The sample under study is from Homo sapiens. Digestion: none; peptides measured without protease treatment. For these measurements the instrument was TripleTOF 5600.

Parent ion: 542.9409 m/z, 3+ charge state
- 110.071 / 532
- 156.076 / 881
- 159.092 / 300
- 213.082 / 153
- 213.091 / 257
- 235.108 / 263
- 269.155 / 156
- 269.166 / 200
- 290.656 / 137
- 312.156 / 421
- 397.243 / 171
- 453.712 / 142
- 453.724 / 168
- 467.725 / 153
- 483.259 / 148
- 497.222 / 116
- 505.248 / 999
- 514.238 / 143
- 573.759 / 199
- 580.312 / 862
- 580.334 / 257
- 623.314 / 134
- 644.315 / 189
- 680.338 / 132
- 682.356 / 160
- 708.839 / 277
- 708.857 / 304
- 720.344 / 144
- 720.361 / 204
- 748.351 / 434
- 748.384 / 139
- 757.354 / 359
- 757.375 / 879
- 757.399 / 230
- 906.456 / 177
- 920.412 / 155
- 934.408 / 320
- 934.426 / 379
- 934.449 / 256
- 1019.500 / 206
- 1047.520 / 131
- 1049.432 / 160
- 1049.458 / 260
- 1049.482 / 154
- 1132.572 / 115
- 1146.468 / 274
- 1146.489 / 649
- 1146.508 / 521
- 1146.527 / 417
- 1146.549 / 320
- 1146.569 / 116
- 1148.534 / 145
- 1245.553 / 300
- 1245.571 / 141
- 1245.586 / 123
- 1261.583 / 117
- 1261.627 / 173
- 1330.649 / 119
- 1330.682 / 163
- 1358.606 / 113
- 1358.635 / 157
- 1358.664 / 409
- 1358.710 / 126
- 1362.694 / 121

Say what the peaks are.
{"156.076": "y1", "269.166": "y2", "483.259": "y4", "580.312": "y5", "290.656": "y5(2+)", "644.315": "y10(2+)", "708.839": "y11(2+)", "757.375": "y12(2+)", "505.248": "y12(3+)", "1047.520": "b8", "1358.664": "b11", "748.384": "y6-H2O", "748.351": "y12-H2O(2+)", "680.338": "b6-H2O", "1330.682": "a11", "312.156": "internal-PDV", "110.071": "H immonium", "159.092": "W immonium"}

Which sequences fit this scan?
LPEMRAYWPDVIH
Confidence: confident
Lower-ranked matches: none found